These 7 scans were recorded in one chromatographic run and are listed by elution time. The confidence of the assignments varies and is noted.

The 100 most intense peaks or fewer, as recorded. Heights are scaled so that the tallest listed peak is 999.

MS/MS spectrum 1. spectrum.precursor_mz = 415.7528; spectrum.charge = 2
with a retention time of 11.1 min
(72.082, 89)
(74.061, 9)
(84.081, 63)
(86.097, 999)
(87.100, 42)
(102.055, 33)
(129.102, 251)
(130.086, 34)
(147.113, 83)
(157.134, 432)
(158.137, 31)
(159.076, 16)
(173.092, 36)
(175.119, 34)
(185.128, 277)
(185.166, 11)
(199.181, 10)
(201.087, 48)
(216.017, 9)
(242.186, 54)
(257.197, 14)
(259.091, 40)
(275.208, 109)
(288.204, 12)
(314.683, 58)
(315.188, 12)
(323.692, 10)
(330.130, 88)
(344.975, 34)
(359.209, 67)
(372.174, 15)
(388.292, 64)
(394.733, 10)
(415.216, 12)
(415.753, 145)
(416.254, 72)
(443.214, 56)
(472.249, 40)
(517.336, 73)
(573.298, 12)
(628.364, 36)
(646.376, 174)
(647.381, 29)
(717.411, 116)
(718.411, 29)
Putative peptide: no confident match

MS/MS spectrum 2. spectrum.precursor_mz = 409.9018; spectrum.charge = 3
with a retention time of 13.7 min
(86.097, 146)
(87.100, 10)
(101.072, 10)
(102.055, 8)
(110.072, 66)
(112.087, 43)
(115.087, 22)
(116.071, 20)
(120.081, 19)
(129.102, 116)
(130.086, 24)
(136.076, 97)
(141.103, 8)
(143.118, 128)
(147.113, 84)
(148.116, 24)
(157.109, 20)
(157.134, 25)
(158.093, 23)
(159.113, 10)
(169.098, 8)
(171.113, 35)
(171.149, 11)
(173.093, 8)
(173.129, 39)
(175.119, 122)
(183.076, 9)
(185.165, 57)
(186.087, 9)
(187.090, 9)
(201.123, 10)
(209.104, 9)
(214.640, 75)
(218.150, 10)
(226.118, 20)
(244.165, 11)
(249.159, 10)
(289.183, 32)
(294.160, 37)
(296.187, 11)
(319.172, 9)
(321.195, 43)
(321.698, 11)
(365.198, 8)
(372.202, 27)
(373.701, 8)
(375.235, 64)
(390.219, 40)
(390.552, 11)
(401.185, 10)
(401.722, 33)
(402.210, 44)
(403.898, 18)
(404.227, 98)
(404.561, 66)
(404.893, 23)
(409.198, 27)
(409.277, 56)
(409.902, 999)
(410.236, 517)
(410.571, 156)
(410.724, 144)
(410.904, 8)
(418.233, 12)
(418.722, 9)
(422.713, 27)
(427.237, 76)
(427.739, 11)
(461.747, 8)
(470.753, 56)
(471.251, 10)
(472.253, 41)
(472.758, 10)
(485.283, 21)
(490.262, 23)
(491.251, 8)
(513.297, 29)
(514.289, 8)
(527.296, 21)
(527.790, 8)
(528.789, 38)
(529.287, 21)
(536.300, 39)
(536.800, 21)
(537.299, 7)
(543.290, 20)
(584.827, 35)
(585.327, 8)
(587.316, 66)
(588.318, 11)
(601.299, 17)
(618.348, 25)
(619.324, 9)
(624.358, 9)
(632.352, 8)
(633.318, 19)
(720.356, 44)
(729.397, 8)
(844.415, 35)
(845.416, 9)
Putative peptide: RQSLRPDSLR 75% or something else 25%
Ion assignments: 86.097 (immonium L/I); 87.100 (immonium L/I isotope); 101.072 (immonium Q); 112.087 (immonium R-17); 157.109 (y1-18); 158.093 (y1-17); 175.119 (y1); 294.160 (y5^2+); 321.195 (b5^2+); 321.698 (b5^2+ isotope); 372.202 (b3); 375.235 (y3); 403.898 (precursor-18^3+); 404.227 (precursor-17^3+); 404.561 (precursor-17^3+ isotope); 404.893 (precursor-17^3+ 2nd isotope); 409.902 (precursor^3+); 410.236 (precursor^3+ isotope); 410.571 (precursor^3+ 2nd isotope); 410.904 (precursor^3+ 3rd isotope); 418.233 (b7-18^2+); 418.722 (b7-17^2+); 427.237 (b7^2+); 427.739 (b7^2+ isotope); 461.747 (b8-18^2+); 470.753 (b8^2+); 471.251 (b8^2+ isotope); 472.253 (y4-18); 485.283 (b4); 490.262 (y4); 527.296 (b9^2+); 527.790 (y9-17^2+); 536.300 (y9^2+); 536.800 (y9^2+ isotope); 537.299 (y9^2+ 2nd isotope); 587.316 (y5); 588.318 (y5 isotope); 624.358 (b5-17)

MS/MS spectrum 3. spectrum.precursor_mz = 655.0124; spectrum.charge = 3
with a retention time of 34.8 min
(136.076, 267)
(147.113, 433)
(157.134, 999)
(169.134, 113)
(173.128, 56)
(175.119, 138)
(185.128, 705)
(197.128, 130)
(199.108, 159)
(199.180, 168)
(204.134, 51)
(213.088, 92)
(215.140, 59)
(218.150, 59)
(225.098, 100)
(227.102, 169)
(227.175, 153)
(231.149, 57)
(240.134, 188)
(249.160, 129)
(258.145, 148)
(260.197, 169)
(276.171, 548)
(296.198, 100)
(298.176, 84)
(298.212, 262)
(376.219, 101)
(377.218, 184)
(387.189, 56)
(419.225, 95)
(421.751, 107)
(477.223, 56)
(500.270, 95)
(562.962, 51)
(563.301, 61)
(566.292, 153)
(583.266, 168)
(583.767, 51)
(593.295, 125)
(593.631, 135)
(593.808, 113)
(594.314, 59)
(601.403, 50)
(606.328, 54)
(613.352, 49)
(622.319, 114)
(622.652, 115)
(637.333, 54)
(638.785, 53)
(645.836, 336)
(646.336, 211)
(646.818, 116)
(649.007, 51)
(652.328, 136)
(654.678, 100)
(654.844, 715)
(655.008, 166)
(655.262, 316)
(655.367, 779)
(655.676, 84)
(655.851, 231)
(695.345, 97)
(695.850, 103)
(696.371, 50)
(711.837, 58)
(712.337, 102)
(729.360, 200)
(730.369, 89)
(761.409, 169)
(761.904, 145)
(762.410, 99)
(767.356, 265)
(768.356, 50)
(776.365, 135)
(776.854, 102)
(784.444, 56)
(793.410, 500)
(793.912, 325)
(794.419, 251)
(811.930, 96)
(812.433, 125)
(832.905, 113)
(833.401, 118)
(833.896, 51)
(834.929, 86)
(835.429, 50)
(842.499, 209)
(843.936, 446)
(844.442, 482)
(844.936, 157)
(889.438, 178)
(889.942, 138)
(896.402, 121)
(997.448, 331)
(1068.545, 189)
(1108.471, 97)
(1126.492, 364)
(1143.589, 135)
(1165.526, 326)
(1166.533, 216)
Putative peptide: FKTPVVM(+15.99)GDEPDKEILK selected as M+1 99%
Modifications: oxidation on M7; Molecular formula: C88H144N20O28S; Residues whose order the peaks leave open: F1-K2, P4-V5, V6-M7, G8-E10, P11-I15
Ion assignments: 147.113 (y1); 260.197 (y2); 276.171 (b2); 296.198 (int PVV); 298.176 (int TPV); 377.218 (b3); 421.751 (y7^2+); 562.962 (y15^3+); 563.301 (y10-18^2+); 654.678 (precursor^3+); 655.008 (precursor^3+ isotope); 695.345 (y12^2+); 695.850 (y12^2+ isotope); 761.409 (y14-64^2+); 761.904 (y14-64^2+ isotope); 762.410 (y14-64^2+ 2nd isotope); 793.410 (y14^2+); 793.912 (y14^2+ isotope); 794.419 (y14^2+ 2nd isotope); 811.930 (y15-64^2+); 812.433 (y15-64^2+ isotope); 834.929 (y15-18^2+); 835.429 (y15-18^2+ isotope); 842.499 (y7); 843.936 (y15^2+); 844.442 (y15^2+ isotope); 844.936 (y15^2+ 2nd isotope); 1068.545 (y9-18); 1143.589 (y10)

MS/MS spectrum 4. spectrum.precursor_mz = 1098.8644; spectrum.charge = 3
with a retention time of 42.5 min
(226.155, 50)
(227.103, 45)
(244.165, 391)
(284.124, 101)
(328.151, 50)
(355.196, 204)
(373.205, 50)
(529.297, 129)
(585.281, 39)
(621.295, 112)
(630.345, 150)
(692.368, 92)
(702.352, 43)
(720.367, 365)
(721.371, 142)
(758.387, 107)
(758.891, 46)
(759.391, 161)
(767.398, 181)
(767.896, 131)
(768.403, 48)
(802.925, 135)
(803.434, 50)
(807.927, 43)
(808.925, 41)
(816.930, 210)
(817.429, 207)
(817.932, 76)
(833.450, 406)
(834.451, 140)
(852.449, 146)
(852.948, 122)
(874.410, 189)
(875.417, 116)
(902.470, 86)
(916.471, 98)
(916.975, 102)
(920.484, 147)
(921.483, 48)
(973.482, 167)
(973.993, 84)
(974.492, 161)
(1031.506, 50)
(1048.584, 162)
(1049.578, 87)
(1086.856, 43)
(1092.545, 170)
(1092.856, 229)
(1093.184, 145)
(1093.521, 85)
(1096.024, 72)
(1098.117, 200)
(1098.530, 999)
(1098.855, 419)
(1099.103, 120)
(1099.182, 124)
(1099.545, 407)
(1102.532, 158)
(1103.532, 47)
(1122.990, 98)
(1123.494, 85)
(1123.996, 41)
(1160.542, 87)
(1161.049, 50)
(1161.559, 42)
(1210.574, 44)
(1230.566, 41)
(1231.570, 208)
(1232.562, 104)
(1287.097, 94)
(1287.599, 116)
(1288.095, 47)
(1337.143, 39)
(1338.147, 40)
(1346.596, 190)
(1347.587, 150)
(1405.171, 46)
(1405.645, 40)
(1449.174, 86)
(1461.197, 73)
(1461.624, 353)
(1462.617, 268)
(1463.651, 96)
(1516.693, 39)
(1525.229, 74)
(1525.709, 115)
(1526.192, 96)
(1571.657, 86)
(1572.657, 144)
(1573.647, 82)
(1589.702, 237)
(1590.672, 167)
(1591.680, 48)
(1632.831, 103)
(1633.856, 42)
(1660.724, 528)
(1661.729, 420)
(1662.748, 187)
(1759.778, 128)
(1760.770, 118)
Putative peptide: no peptide assigned

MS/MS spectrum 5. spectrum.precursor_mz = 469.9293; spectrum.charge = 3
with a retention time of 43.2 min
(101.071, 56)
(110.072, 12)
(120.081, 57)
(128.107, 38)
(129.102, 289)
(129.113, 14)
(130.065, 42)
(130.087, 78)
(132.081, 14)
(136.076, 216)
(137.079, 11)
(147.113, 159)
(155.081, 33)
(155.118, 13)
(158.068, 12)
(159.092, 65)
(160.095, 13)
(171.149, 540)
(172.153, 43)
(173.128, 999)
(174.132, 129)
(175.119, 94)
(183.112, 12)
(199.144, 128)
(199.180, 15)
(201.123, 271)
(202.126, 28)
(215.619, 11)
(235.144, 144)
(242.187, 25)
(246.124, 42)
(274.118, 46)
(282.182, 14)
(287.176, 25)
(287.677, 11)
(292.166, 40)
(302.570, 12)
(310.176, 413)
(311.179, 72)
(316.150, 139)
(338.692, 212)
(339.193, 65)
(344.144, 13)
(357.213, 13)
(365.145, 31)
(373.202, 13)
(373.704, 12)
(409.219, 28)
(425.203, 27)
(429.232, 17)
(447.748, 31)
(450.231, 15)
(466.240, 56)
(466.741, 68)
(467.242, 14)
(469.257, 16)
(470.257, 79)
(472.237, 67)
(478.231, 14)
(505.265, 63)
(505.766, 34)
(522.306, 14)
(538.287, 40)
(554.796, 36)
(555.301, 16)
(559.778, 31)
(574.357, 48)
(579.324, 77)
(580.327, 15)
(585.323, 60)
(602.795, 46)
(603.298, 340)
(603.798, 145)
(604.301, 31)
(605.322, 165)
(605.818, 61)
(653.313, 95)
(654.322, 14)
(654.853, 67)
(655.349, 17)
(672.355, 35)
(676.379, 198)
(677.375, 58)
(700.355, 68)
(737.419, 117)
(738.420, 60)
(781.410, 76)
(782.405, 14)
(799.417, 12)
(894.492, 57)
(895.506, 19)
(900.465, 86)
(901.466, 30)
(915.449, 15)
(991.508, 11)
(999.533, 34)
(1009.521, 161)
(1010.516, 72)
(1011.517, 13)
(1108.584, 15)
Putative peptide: unidentified

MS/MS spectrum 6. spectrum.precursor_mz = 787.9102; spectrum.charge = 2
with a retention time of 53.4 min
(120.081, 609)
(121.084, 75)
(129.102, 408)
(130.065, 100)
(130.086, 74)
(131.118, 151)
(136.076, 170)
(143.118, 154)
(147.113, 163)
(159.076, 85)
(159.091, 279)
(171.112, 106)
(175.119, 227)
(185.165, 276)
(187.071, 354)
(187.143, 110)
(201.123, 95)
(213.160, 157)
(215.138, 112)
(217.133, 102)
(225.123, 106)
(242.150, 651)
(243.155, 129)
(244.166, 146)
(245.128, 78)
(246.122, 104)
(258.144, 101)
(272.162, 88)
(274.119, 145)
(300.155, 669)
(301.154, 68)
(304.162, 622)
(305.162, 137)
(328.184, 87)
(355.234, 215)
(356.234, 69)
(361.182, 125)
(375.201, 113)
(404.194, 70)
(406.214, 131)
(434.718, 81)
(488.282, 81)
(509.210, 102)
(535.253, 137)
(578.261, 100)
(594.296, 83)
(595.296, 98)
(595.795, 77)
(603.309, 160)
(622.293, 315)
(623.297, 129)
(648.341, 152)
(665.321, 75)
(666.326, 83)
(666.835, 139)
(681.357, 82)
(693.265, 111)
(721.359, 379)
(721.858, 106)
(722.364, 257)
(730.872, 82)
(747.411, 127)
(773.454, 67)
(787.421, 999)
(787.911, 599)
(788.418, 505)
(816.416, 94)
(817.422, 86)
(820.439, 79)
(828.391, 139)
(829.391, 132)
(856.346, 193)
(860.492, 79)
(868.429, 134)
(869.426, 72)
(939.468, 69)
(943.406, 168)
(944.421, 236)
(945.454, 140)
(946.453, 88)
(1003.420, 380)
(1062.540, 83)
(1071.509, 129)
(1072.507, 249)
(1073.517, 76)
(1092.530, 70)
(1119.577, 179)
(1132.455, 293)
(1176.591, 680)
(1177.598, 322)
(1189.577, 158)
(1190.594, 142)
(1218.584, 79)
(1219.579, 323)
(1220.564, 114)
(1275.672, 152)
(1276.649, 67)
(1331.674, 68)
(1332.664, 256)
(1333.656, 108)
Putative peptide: LQLFKDYFVDER selected as M+2 99%
Modifications: none; Molecular formula: C74H109N17O21; Residues whose order the peaks leave open: L1-Q2, F8-D10
Ion assignments: 120.081 (immonium F); 121.084 (immonium F isotope); 136.076 (immonium Y); 175.119 (y1); 225.123 (b2-17); 242.150 (b2); 243.155 (b2 isotope); 304.162 (y2); 305.162 (y2 isotope); 355.234 (b3); 356.234 (b3 isotope); 665.321 (y5); 666.326 (y10^2+); 721.359 (y11-18^2+); 721.858 (y11-18^2+ isotope); 722.364 (y11-18^2+ 2nd isotope); 828.391 (y6); 829.391 (y6 isotope); 943.406 (y7); 1071.509 (y8); 1072.507 (y8 isotope); 1073.517 (y8 2nd isotope); 1218.584 (y9); 1219.579 (y9 isotope); 1331.674 (y10)

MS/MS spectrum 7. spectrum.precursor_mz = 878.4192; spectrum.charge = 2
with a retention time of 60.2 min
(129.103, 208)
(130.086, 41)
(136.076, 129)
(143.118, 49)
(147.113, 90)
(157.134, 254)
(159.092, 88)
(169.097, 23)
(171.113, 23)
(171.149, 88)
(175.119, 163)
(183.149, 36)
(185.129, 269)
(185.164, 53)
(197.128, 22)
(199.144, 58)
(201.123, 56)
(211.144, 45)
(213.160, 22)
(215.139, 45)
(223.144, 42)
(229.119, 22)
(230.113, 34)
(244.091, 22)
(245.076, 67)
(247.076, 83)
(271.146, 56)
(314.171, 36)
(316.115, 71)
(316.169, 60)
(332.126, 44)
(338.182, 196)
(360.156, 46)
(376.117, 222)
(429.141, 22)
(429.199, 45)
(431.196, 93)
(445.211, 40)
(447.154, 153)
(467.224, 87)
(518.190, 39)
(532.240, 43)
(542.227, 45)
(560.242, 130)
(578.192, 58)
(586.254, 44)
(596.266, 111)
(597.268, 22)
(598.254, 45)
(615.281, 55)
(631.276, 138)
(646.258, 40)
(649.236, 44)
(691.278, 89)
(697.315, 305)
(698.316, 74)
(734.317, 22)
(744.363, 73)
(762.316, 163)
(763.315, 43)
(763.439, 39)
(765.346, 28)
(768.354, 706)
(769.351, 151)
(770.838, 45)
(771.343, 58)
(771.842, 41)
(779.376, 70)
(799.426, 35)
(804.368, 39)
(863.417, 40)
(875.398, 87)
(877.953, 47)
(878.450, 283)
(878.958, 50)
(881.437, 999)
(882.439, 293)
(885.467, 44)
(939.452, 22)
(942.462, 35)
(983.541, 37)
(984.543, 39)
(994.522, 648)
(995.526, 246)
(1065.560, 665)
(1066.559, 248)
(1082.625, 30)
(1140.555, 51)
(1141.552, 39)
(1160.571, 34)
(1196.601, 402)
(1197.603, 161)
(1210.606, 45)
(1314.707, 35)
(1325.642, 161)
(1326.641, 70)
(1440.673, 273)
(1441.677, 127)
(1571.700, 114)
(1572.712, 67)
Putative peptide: no reliable match

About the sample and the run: Proteins were digested with trypsin. Measured on Q Exactive HF.